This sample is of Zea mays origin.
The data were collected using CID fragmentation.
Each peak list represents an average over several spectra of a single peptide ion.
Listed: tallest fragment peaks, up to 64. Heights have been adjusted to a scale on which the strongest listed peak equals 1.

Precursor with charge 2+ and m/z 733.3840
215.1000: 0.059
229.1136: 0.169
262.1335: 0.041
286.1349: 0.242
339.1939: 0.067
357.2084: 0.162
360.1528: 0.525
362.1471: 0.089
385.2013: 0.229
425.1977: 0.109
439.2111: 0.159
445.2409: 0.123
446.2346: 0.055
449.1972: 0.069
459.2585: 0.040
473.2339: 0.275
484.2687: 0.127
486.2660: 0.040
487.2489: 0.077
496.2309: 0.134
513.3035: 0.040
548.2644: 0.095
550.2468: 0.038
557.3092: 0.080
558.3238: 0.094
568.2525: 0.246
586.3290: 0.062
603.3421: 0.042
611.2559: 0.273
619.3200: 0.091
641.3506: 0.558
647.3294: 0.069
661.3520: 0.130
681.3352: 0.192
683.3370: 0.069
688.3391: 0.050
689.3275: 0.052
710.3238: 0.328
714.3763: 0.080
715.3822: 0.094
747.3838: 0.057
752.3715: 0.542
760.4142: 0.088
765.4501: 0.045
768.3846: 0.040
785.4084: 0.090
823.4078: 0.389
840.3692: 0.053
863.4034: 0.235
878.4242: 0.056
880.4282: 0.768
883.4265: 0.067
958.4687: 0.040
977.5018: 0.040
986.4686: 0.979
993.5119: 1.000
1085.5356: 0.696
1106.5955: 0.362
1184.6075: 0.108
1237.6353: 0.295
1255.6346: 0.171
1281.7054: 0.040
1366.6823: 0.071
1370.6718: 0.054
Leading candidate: VEMILQALEYEK
Estimated probability: 0.99
Backbone bonds with an ion: 9 of 11
Assignments: 229.1136 [b2], 360.1528 [b3], 439.2111 [y3], 445.2409 [a4], 473.2339 [b4], 486.2660 [MILQ internal], 487.2489 [EMIL internal], 550.2468 [y4-H2O], 568.2525 [y4], 619.3200 [y10 2+], 681.3352 [y5], 714.3763 [b6], 752.3715 [y6], 768.3846 [b7-NH3], 785.4084 [b7], 863.4034 [y7-NH3], 880.4282 [y7], 993.5119 [y8], 1106.5955 [y9], 1237.6353 [y10], 1366.6823 [y11]